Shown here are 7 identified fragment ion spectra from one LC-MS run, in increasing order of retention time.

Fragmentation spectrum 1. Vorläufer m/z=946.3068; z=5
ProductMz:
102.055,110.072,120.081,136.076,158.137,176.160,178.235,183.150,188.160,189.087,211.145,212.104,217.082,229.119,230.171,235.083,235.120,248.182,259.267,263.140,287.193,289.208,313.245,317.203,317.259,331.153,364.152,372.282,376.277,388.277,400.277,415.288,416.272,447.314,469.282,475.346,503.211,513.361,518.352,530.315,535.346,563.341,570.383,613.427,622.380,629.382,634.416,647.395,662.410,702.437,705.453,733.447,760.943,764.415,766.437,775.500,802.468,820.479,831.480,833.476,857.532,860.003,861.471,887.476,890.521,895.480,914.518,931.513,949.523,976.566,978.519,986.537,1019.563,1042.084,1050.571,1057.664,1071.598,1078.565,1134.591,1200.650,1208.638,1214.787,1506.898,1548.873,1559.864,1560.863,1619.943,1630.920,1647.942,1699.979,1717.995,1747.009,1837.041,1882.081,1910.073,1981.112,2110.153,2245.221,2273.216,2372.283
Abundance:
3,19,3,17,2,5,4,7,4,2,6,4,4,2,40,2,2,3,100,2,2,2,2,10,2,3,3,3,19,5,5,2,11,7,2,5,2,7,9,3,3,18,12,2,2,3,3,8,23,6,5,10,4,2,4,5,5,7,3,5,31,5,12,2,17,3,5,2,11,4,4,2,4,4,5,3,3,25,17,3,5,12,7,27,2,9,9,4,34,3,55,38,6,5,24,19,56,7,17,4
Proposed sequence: [TMT6plex]-SVFVLDENGK[TMT6plex]VVYAEYVSEATNHPNYEK[TMT6plex]PIEAAK[TMT6plex], probability 90%
Interpreted peaks: y11 at 1717.995 | cleaved tag at 230.171 | y6 at 857.532 | b4 at 662.410 | imm. H at 110.072 | y1 at 376.277 | b3 at 563.341 | imm. Y at 136.076 | b6 at 890.521 | y7 at 1214.787 | int PNYEK[TMT6plex] at 861.471 | b2 at 416.272 | b1 at 317.203 | y3 at 518.352 | y4 at 647.395 | y2 at 447.314 | y9 at 1506.898 | y12-18 at 1837.041 | y10-17^2 at 802.468 | b5 at 775.500 | a2 at 388.277 | b7 at 1019.563 | imm. E at 102.055 | y11-18 at 1699.979 | a4 at 634.416 | int YAE at 364.152 | y4-18 at 629.382 | imm. F at 120.081 | a3 at 535.346 | int GK[TMT6plex]VV at 613.427 | a1 at 289.208 | int NYEK[TMT6plex] at 764.415

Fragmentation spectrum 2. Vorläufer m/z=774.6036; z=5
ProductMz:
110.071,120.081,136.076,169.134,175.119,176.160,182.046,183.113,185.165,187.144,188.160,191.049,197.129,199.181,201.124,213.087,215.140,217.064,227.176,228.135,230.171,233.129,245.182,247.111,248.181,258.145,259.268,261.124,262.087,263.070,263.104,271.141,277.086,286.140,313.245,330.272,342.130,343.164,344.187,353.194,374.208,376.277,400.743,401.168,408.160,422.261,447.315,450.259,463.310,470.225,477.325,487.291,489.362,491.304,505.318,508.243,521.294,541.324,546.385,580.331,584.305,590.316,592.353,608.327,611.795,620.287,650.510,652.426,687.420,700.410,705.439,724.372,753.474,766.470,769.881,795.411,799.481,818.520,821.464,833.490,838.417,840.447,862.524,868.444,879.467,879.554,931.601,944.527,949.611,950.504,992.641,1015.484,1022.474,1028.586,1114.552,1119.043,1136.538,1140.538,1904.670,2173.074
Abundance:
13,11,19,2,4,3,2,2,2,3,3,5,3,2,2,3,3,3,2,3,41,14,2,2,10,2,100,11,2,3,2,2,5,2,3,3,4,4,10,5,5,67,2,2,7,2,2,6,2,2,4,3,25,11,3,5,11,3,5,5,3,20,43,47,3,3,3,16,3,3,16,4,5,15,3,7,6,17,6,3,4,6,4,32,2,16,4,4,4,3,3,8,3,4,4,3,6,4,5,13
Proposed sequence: [TMT6plex]-GYASPYM[Oxidation]VTDSDK[TMT6plex]M[Oxidation]EAVLDNPYILITDK[TMT6plex], probability 90%
Interpreted peaks: y1 at 376.277 | b4 at 608.327 | y3 at 592.353 | cleaved tag at 230.171 | b6 at 868.444 | b4-18 at 590.316 | imm. Y at 136.076 | y5 at 818.520 | y4 at 705.439 | b16-64 at 2173.074 | y2 at 491.304 | b3 at 521.294 | b7 at 1015.484 | int PYM[Oxidation] at 408.160 | a6 at 840.447 | b2 at 450.259 | a4 at 580.331 | int PYI at 374.208 | b8 at 1114.552 | y6 at 931.601 | int LDN at 343.164 | b16^2 at 1119.043 | y4-18 at 687.420 | int PYIL at 487.291 | a2 at 422.261

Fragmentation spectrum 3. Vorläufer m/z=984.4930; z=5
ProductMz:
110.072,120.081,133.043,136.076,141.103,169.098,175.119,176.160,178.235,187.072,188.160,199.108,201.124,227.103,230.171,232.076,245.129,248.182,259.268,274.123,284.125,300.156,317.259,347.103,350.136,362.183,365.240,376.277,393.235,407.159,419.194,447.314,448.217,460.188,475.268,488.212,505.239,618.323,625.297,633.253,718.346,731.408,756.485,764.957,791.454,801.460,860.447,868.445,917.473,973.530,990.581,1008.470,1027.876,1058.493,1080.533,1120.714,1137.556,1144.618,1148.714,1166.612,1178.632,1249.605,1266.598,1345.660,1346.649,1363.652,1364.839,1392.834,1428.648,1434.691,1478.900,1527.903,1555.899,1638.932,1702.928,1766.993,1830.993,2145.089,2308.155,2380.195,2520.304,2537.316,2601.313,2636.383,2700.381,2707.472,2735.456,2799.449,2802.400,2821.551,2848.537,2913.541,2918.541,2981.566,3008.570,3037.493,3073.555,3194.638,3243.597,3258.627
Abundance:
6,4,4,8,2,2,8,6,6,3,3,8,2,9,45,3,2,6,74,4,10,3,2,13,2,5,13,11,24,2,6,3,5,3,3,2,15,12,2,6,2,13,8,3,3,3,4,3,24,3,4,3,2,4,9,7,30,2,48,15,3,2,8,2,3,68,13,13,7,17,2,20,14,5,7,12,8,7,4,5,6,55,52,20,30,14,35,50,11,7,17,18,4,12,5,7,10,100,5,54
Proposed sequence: [TMT6plex]-YPTSLK[TMT6plex]PFYM[Oxidation]QPASDREDVVLC[Carbamidomethyl]ADLIAPEGYGEIIGGSER, probability 90%
Interpreted peaks: b24-64 at 3194.638 | y13 at 1363.652 | b18-64 at 2537.316 | b24 at 3258.627 | b18 at 2601.313 | b20 at 2799.449 | b6 at 1148.714 | cleaved tag at 230.171 | b20-64 at 2735.456 | b19 at 2700.381 | y11 at 1137.556 | b1 at 393.235 | y9 at 917.473 | a9 at 1527.903 | b19-64 at 2636.383 | b21-64 at 2848.537 | y14 at 1434.691 | y5 at 505.239 | b9 at 1555.899 | a8 at 1364.839 | y7 at 731.408 | a1 at 365.240 | b8 at 1392.834 | int C[Carbamidomethyl]AD at 347.103 | y6 at 618.323 | b11-64 at 1766.993 | int PEG at 284.125 | y10 at 1080.533 | int PE at 227.103 | int PT at 199.108 | imm. Y at 136.076 | b11 at 1830.993 | int PTSLK[TMT6plex] at 756.485 | y1 at 175.119 | y12 at 1266.598 | a6 at 1120.714 | b10 at 1702.928 | int PEGYGE at 633.253 | b22-64 at 3008.570 | b10-64 at 1638.932 | y4 at 448.217 | y8 at 860.447 | imm. C(cam) at 133.043 | int LC[Carbamidomethyl] at 274.123 | imm. F at 120.081 | b38^2 at 2308.155 | int AD at 187.072 | int C[Carbamidomethyl]A at 232.076 | int ADL at 300.156 | int LC[Carbamidomethyl]AD at 460.188 | b5 at 791.454 | int SL at 201.124 | y5-17 at 488.212 | int PF at 245.129 | int PA at 169.098 | int EGY at 350.136 | int PA-28 at 141.103 | int EGYG at 407.159

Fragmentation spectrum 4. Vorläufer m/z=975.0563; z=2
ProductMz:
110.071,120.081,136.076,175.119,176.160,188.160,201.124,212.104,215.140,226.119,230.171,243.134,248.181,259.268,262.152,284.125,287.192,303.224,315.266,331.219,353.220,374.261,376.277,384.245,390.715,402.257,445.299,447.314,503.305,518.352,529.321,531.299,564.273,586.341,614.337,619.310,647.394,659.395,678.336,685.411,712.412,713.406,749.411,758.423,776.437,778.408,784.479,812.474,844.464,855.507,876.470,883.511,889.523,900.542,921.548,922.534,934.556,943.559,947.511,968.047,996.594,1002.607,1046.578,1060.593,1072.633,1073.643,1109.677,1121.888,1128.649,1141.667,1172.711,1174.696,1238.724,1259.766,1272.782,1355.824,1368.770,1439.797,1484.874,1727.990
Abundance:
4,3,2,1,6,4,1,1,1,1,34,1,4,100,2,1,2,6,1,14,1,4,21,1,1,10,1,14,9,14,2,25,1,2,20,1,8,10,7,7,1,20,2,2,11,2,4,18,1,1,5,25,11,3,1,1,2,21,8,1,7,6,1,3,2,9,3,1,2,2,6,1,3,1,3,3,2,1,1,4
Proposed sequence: [TMT6plex]-TAEM[Oxidation]VVAIIEEAAK[TMT6plex], probability 99%
Interpreted peaks: cleaved tag at 230.171 | b3 at 531.299 | b7-64 at 883.511 | y1 at 376.277 | b5-64 at 713.406 | b4-64 at 614.337 | b6-64 at 812.474 | y3 at 518.352 | b1 at 331.219 | y2 at 447.314 | y6 at 889.523 | y5 at 776.437 | b2 at 402.257 | y8 at 1073.643 | a3 at 503.305 | b7 at 947.511 | y4 at 647.394 | b4 at 678.336 | b8-64 at 996.594 | y9 at 1172.711 | a1 at 303.224 | y7 at 1002.607 | b6 at 876.470 | a2 at 374.261 | b10-64 at 1238.724 | b8 at 1060.593 | b9-64 at 1109.677 | y5-18 at 758.423 | b2-18 at 384.245

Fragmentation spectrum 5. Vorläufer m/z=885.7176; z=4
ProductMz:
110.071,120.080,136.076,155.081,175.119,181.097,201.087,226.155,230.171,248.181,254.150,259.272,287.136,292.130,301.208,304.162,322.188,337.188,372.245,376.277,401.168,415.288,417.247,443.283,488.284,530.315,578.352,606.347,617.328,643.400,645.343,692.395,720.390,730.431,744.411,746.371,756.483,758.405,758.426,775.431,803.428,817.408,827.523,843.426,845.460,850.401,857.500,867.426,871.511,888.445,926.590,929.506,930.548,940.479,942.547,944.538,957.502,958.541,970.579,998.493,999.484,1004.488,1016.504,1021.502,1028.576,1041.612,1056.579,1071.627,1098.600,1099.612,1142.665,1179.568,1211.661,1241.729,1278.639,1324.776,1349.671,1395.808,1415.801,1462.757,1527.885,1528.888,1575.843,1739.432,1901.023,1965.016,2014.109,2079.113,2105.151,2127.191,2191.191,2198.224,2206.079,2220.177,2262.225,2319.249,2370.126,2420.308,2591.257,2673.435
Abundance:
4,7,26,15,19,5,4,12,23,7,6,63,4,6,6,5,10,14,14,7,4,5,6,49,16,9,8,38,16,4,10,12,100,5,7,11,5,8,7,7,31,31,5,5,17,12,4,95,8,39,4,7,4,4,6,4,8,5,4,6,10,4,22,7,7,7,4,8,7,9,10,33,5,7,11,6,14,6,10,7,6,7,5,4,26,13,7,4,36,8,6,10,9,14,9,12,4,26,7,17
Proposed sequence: [TMT6plex]-AAAYNM[Oxidation]PGVTVDGK[TMT6plex]DILAVYQAAEEAIER, probability 99%
Interpreted peaks: b5 at 720.390 | b6 at 867.426 | b3 at 443.283 | y8 at 888.445 | b4 at 606.347 | y17 at 2105.151 | y10 at 1179.568 | y7 at 817.408 | b6-64 at 803.428 | y20 at 2420.308 | b15-64 at 1901.023 | imm. Y at 136.076 | cleaved tag at 230.171 | y9 at 1016.504 | y1 at 175.119 | y23 at 2673.435 | y4 at 488.284 | y5 at 617.328 | int PG at 155.081 | y18 at 2220.177 | y12 at 1349.671 | b2 at 372.245 | b15 at 1965.016 | b6-17 at 850.401 | y19 at 2319.249 | a5 at 692.395 | y6 at 746.371 | y11 at 1278.639 | int DGK[TMT6plex]D at 645.343 | b18-64 at 2198.224 | y9-17 at 999.484 | int DGK[TMT6plex] at 530.315 | b18 at 2262.225 | a4 at 578.352 | b17-64 at 2127.191 | b8-64 at 957.502 | b8 at 1021.502 | y13 at 1462.757 | b16-64 at 2014.109 | int PGV at 254.150 | int YQ at 292.130 | b1 at 301.208 | y9-18 at 998.493 | y3 at 417.247 | b17 at 2191.191 | y14 at 1575.843 | y2 at 304.162 | a3 at 415.288 | int AE at 201.087 | int AAEE at 401.168 | int GK[TMT6plex]DI at 643.400 | y2-17 at 287.136

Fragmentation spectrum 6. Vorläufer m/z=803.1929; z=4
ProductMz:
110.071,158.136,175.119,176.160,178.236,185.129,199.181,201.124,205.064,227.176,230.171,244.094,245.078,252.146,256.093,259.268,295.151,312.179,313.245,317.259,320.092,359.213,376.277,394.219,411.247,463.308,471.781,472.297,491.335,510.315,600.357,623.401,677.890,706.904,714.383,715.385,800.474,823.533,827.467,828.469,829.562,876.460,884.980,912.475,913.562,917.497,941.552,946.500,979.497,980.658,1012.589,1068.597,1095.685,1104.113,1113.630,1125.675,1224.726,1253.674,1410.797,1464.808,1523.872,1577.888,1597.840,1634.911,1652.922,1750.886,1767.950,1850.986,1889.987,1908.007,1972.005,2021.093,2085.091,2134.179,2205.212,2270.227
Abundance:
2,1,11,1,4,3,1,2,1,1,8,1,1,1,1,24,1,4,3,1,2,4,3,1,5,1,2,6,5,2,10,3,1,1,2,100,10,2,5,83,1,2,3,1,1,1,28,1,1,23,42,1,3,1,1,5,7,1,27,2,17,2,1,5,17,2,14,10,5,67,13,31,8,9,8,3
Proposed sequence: [TMT6plex]-ELQDIIAILGM[Oxidation]DELGEEDK[TMT6plex]LVVHR, probability 99%
Interpreted peaks: b4 at 715.385 | b5 at 828.469 | y15-64 at 1908.007 | b7 at 1012.589 | y16-64 at 2021.093 | b6 at 941.552 | y10 at 1410.797 | y6 at 980.658 | y12 at 1652.922 | y11 at 1523.872 | y13 at 1767.950 | y15 at 1972.005 | y1 at 175.119 | b3 at 600.357 | a5 at 800.474 | y14-64 at 1850.986 | y17-64 at 2134.179 | y16 at 2085.091 | y18-64 at 2205.212 | cleaved tag at 230.171 | y8 at 1224.726 | b2 at 472.297 | y12-18 at 1634.911 | y3 at 411.247 | b8 at 1125.675 | b1 at 359.213 | y2 at 312.179 | y7 at 1095.685 | int IA at 185.129 | y5 at 623.401 | imm. H at 110.071 | y4 at 510.315 | int GM[Oxidation]D at 320.092 | a6 at 913.562 | int II-28 at 199.181 | y2-17 at 295.151 | int GM[Oxidation] at 205.064 | int QD at 244.094 | y3-17 at 394.219 | int DE at 245.078 | int II at 227.176

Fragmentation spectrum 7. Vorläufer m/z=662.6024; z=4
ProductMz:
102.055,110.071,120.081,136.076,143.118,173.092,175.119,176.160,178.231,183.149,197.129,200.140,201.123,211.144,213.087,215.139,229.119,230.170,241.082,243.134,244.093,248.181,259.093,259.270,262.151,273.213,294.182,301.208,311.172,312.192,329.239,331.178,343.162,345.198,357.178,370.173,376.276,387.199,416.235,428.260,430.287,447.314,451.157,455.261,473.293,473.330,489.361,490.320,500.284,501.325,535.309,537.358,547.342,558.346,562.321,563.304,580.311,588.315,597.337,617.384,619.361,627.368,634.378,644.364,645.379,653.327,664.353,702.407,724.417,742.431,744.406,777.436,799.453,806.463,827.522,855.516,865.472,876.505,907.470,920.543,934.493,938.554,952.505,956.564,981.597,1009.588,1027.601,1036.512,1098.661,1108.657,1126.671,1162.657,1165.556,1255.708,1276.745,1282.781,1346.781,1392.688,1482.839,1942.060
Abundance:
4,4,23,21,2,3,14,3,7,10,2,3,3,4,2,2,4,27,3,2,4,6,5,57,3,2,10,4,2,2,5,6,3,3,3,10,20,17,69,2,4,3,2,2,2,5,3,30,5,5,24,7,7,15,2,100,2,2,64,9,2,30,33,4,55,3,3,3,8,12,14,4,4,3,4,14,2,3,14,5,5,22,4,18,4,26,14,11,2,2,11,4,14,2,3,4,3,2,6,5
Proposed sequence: [TMT6plex]-VTAGSPITAVENIEEYFPLPDR, probability 99%
Interpreted peaks: y5 at 597.337 | b5 at 645.379 | b5-18 at 627.368 | cleaved tag at 230.170 | b9-18 at 1009.588 | imm. F at 120.081 | b8-18 at 938.554 | imm. Y at 136.076 | b8 at 956.564 | y3 at 387.199 | b4 at 558.346 | y1 at 175.119 | y6 at 744.406 | b7 at 855.516 | b9 at 1027.601 | y7 at 907.470 | y9 at 1165.556 | b6 at 742.431 | b10 at 1126.671 | y8 at 1036.512 | int PI-28 at 183.149 | int PIT-18 at 294.182 | y3-17 at 370.173 | a5 at 617.384 | b6-18 at 724.417 | b13 at 1482.839 | b3 at 501.325 | a3 at 473.330 | y4 at 500.284 | b1 at 329.239 | int EE at 259.093 | int VE at 229.119 | a7 at 827.522 | int EN at 244.093 | imm. E at 102.055 | b2 at 430.287 | int PI at 211.144 | int VEN at 343.162 | int TA at 173.092 | int EE-18 at 241.082 | int ENI at 357.178 | int VE-28 at 201.123 | int PD at 213.087 | int IE at 243.134 | b10-18 at 1108.657 | int PIT at 312.192 | y5-17 at 580.311 | int IT at 215.139 | b11 at 1255.708 | int IT-18 at 197.129 | y11 at 1392.688

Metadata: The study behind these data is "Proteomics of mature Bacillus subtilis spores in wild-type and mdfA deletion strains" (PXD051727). The biological source of the sample is Bacillus subtilis PY79. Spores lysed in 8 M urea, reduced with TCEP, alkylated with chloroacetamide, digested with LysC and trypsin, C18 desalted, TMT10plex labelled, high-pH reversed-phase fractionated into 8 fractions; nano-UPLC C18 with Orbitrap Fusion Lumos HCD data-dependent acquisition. Sample conditions: strain: PY79; material: mature spores; extract: high pH reversed-phase peptide fraction; fraction: 4. Proteolytic enzyme: trypsin.